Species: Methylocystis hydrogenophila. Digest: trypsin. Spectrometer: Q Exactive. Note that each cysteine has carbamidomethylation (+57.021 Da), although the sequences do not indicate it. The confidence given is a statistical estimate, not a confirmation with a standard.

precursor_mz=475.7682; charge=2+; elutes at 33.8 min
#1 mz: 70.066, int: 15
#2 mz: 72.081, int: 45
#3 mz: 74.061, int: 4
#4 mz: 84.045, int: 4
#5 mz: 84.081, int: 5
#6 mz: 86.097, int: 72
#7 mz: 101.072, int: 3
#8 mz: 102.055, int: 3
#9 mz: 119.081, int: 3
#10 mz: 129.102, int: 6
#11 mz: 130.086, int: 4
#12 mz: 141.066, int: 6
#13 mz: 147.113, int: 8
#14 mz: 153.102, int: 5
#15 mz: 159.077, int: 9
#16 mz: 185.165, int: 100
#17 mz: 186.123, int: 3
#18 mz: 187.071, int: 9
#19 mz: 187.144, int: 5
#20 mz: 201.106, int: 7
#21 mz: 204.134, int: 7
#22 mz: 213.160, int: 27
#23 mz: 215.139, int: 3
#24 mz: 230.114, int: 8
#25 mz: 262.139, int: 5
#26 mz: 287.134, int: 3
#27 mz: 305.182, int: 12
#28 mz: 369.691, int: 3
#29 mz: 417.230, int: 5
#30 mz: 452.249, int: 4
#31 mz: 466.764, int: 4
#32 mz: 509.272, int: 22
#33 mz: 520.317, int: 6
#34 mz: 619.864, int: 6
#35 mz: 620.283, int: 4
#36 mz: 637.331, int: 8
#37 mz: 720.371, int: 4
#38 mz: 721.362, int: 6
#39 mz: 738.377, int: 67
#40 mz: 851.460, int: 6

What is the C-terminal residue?
Lysine (K).

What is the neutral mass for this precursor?
Applying (m/z − 1.00728) × 2 yields 949.522 Da.

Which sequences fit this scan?
VITQGFTGK (confident)

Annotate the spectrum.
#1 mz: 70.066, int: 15 unknown
#2 mz: 72.081, int: 45 imm V
#3 mz: 74.061, int: 4 imm T
#4 mz: 84.045, int: 4 imm Q-NH3
#5 mz: 84.081, int: 5 imm K-NH3
#6 mz: 86.097, int: 72 imm L/I
#7 mz: 101.072, int: 3 imm Q
#8 mz: 102.055, int: 3 unknown
#9 mz: 119.081, int: 3 unknown
#10 mz: 129.102, int: 6 y1-H2O
#11 mz: 130.086, int: 4 y1-NH3
#12 mz: 141.066, int: 6 TG-H2O internal
#13 mz: 147.113, int: 8 y1
#14 mz: 153.102, int: 5 unknown
#15 mz: 159.077, int: 9 TG internal
#16 mz: 185.165, int: 100 a2
#17 mz: 186.123, int: 3 y2-H2O
#18 mz: 187.071, int: 9 unknown
#19 mz: 187.144, int: 5 IT-CO internal
#20 mz: 201.106, int: 7 unknown
#21 mz: 204.134, int: 7 y2
#22 mz: 213.160, int: 27 b2
#23 mz: 215.139, int: 3 IT internal
#24 mz: 230.114, int: 8 TQ internal
#25 mz: 262.139, int: 5 unknown
#26 mz: 287.134, int: 3 TQG internal
#27 mz: 305.182, int: 12 y3
#28 mz: 369.691, int: 3 y7^2
#29 mz: 417.230, int: 5 y8-H2O^2
#30 mz: 452.249, int: 4 y4
#31 mz: 466.764, int: 4 parent-H2O^2
#32 mz: 509.272, int: 22 y5
#33 mz: 520.317, int: 6 unknown
#34 mz: 619.864, int: 6 unknown
#35 mz: 620.283, int: 4 unknown
#36 mz: 637.331, int: 8 y6
#37 mz: 720.371, int: 4 y7-H2O
#38 mz: 721.362, int: 6 unknown
#39 mz: 738.377, int: 67 y7
#40 mz: 851.460, int: 6 y8

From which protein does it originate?
Succinate--CoA ligase [ADP-forming] subunit alpha (sucD, A0A9W6GRA2, Methylocystis echinoides), residues 11 to 19 (other genes whose proteins hold it: 1).

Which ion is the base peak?
You are looking at a2 at m/z 185.165, which corresponds to the first 2 residues (VI), charge 1+, minus CO.

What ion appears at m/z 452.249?
The signal at m/z 452.249 is annotated y4: the last 4 residues (FTGK), charge 1+.